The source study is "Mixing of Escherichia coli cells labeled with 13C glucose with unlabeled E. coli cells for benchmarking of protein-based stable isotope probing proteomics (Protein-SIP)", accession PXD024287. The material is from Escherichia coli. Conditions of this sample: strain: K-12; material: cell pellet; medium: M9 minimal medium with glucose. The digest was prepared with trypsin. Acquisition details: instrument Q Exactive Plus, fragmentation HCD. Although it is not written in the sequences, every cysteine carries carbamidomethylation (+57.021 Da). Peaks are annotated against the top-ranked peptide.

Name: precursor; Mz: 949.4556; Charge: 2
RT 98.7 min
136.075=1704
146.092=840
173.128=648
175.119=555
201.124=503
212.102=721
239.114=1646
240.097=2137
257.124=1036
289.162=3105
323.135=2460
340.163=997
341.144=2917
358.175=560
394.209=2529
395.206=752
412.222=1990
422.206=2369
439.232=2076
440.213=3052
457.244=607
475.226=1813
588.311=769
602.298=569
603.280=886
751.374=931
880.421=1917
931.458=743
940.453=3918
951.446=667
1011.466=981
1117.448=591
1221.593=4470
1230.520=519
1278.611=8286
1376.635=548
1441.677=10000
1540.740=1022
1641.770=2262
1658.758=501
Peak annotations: 175.119 y1 | 289.162 y2 | 475.226 y4 | 588.311 y5 | 751.374 y6 | 880.421 y7 | 1011.466 y8 | 1221.593 y10 | 1278.611 y11 | 1441.677 y12 | 1540.740 y13 | 257.124 b2 | 358.175 b3 | 457.244 b4 | 239.114 b2-18 | 240.097 b2-17 | 340.163 b3-18 | 341.144 b3-17 | 439.232 b4-18 | 440.213 b4-17 | 602.298 b5-18 | 603.280 b5-17 | 940.453 p-18^2 | 173.128 internal TV-28 | 201.124 internal TV | 136.075 Imm-Y
Top hit: QQTVYGPLMEYIADNR (prob. 99%)
PTMs: none | Chemical formula: C83H128N22O27S | Explained intensity: 77% | Backbone bonds with an ion: 12 of 15 | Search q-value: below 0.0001 | Protein's organism: Escherichia coli | Observed mass: 1896.897 Da